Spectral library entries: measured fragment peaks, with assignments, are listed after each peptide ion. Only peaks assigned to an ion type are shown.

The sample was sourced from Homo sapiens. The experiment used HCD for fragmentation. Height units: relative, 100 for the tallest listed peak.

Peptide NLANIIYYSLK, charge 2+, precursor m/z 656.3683
[
129.103 (7) <y1-H2O>
130.086 (2) <y1-NH3>
136.076 (6) <immonium Y>
147.113 (8) <y1>
173.129 (2) <internal SL-CO>
183.113 (15) <internal SL-H2O>
186.087 (2) <internal AN>
200.139 (100) <a2>
201.124 (2) <internal SL>
211.108 (5) <b2-NH3>
227.174 (1) <internal II>
228.134 (48) <b2>
249.161 (2) <internal IY-CO>
260.197 (5) <y2>
271.178 (2) <a3>
277.157 (2) <internal IY>
281.161 (3) <b3-H2O>
282.145 (5) <b3-NH3>
299.171 (23) <b3>
341.219 (4) <internal NII>
347.228 (13) <y3>
412.256 (5) <internal LANI>
413.214 (6) <b4>
414.163 (2) <internal YYS>
504.284 (2) <internal NIIY>
510.294 (13) <y4>
526.300 (2) <b5>
527.248 (2) <internal IYYS>
673.354 (18) <y5>
786.439 (23) <y6>
899.517 (7) <y7>
1013.571 (17) <y8>
1067.587 (2) <y9-NH3>
1084.604 (29) <y9>
]
Match probability: 99%

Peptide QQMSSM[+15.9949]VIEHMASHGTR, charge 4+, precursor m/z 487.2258
[
110.072 (83) <immonium H>
131.083 (15) <internal AS-CO>
141.067 (12) <internal AS-H2O>
159.078 (56) <internal AS>
175.120 (30) <y1>
235.629 (14) <y4 2+>
239.115 (25) <b2-H2O>
240.099 (57) <b2-NH3>
249.100 (38) <internal EH-H2O>
267.110 (26) <internal EH>
269.108 (20) <internal HM>
333.191 (56) <y3>
370.157 (12) <b3-H2O>
371.139 (12) <b3-NH3>
380.191 (25) <y10 3+>
448.715 (52) <y8 2+>
457.188 (12) <b4-H2O>
470.251 (28) <y4>
504.231 (34) <y9-H2O 2+>
513.234 (18) <y9 2+>
544.221 (11) <b5-H2O>
557.283 (56) <y5>
569.779 (29) <y10 2+>
610.317 (12) <y6-H2O>
619.317 (19) <y11 2+>
628.322 (100) <y6>
691.258 (27) <b6-H2O>
759.361 (87) <y7>
790.333 (12) <b7-H2O>
896.421 (25) <y8>
1025.464 (17) <y9>
]
Match probability: 98%

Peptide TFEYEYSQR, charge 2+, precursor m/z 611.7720
[
101.071 (6) <immonium Q>
102.055 (6) <immonium E>
120.081 (15) <immonium F>
136.076 (9) <immonium Y>
158.094 (2) <y1-NH3>
175.119 (9) <y1>
221.128 (100) <a2>
249.123 (33) <b2>
265.119 (6) <internal EY-CO>
275.104 (3) <internal EY-H2O>
277.118 (4) <internal FE>
286.150 (1) <y2-NH3>
293.113 (3) <internal EY>
303.178 (3) <y2>
360.155 (2) <b3-H2O>
373.182 (2) <y3-NH3>
378.165 (8) <b3>
390.209 (10) <y3>
553.273 (20) <y4>
664.307 (2) <y5-H2O>
682.314 (18) <y5>
845.377 (37) <y6>
956.408 (8) <y7-H2O>
974.421 (49) <y7>
1121.481 (3) <y8>
]
Match probability: 99%

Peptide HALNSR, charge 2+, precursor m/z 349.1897
[
110.071 (91) <immonium H>
157.133 (1) <internal AL-CO>
158.092 (4) <y1-NH3>
175.119 (8) <y1>
181.108 (25) <a2>
185.127 (1) <internal AL>
209.103 (39) <b2>
228.133 (1) <internal LN>
245.123 (3) <y2-NH3>
262.150 (2) <y2>
299.170 (1) <internal ALN>
304.176 (6) <b3-H2O>
322.186 (1) <b3>
340.184 (7) <precursor-H2O 2+>
359.166 (6) <y3-NH3>
376.194 (7) <y3>
436.229 (1) <b4>
472.251 (3) <y4-NH3>
489.277 (61) <y4>
542.305 (1) <y5-H2O>
543.290 (4) <y5-NH3>
560.314 (100) <y5>
]
Match probability: 99%

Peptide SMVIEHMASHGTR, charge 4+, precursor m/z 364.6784
[
110.072 (66) <immonium H>
175.120 (27) <y1>
191.086 (61) <a2>
219.081 (19) <b2>
235.629 (7) <y4 2+>
276.169 (7) <y2>
333.190 (49) <y3>
380.141 (27) <internal EHM-H2O>
380.194 (19) <internal IEH>
398.155 (11) <internal EHM>
448.716 (10) <y8 2+>
453.224 (3) <y4-NH3>
470.251 (24) <y4>
504.232 (8) <y9-H2O 2+>
557.284 (55) <y5>
610.312 (3) <y6-H2O>
628.321 (93) <y6>
741.349 (8) <y7-H2O>
759.362 (100) <y7>
896.417 (4) <y8>
]
Match probability: 99%

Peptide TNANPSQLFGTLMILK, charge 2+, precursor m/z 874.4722
[
129.102 (4) <y1-H2O>
147.113 (9) <y1>
186.088 (5) <internal NA>
188.103 (4) <a2>
199.070 (3) <b2-NH3>
212.103 (5) <internal NP>
216.098 (79) <b2>
260.197 (9) <y2>
269.124 (5) <b3-H2O>
287.133 (34) <b3>
295.140 (7) <internal PSQ-H2O>
313.151 (8) <internal PSQ>
373.182 (5) <a4>
383.169 (5) <b4-H2O>
384.152 (19) <b4-NH3>
401.178 (25) <b4>
426.232 (15) <internal PSQL>
504.321 (6) <y4>
674.391 (25) <y12 2+>
775.475 (36) <y7>
922.539 (42) <y8>
1035.629 (29) <y9>
1163.685 (9) <y10>
1250.718 (22) <y11>
1347.763 (100) <y12>
1461.821 (8) <y13>
]
Match probability: 99%